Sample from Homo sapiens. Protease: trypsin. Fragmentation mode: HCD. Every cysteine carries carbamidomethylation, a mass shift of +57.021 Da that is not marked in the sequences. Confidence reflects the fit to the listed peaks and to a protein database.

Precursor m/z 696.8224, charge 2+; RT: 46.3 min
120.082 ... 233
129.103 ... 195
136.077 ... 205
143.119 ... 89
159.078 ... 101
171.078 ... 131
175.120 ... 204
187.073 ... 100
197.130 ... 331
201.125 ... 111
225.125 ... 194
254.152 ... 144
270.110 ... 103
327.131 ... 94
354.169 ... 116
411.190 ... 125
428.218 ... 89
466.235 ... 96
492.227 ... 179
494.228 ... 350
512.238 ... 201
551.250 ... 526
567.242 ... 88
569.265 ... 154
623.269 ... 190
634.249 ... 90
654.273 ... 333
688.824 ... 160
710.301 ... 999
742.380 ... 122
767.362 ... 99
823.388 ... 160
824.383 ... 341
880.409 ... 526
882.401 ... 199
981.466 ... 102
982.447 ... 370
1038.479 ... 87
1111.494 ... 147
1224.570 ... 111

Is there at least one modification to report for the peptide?
Yes, modified as follows: cyclisation to pyroglutamate on the N-terminus.

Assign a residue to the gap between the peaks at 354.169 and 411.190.
Taking the difference yields 57.021, in agreement with glycine (G), residue mass 57.021.

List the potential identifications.
(-17.03)-QIEGTGISMSACR
Est. probability: 0.99

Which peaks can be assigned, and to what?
{"y1": 175.120, "a2": 197.130, "b2": 225.125, "b3": 354.169, "b4": 411.190, "b5-H2O": 494.228, "b5": 512.238, "b6-H2O": 551.250, "b6": 569.265, "y7": 824.383, "b9-H2O": 882.401, "y9": 982.447}

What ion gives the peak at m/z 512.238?
Ion b5 is the peak at m/z 512.238: the first 5 residues (QIEGT), charge 1+.